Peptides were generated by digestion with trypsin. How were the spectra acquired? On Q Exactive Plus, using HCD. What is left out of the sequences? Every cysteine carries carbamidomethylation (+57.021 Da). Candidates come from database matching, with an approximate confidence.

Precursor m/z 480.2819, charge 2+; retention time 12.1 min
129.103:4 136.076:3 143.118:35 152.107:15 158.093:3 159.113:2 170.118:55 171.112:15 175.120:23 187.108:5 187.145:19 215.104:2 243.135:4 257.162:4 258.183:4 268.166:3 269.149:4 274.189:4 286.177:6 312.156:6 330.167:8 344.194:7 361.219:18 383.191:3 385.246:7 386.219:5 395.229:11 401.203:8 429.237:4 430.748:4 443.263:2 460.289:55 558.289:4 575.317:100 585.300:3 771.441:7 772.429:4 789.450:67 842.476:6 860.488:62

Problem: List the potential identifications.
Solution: VAK[+86.0368]DVSVR [90%]

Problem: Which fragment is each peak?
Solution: 143.118 a2, 158.093 y1-NH3, 159.113 VS-CO internal, 171.112 b2, 175.120 y1, 187.108 VS internal, 215.104 DV internal, 257.162 y2-NH3, 258.183 AK[+86.0368]-CO internal, 274.189 y2, 286.177 AK[+86.0368] internal, 330.167 K[+86.0368]D internal, 344.194 y3-NH3, 361.219 y3, 385.246 b3, 386.219 y6-H2O^2+, 395.229 y6^2+, 401.203 AK[+86.0368]D internal, 429.237 K[+86.0368]DV internal, 430.748 y7^2+, 443.263 y4-NH3, 460.289 y4, 558.289 y5-NH3, 575.317 y5, 771.441 y6-H2O, 772.429 y6-NH3, 789.450 y6, 842.476 y7-H2O, 860.488 y7

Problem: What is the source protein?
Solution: Microtubule cross-linking factor 1 (Mtcl1, Q3UHU5), residues 419 to 426; number of other genes with the same peptide: 1.

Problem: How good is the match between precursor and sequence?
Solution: m/z (calc) = 480.2796; error = +4.7 ppm.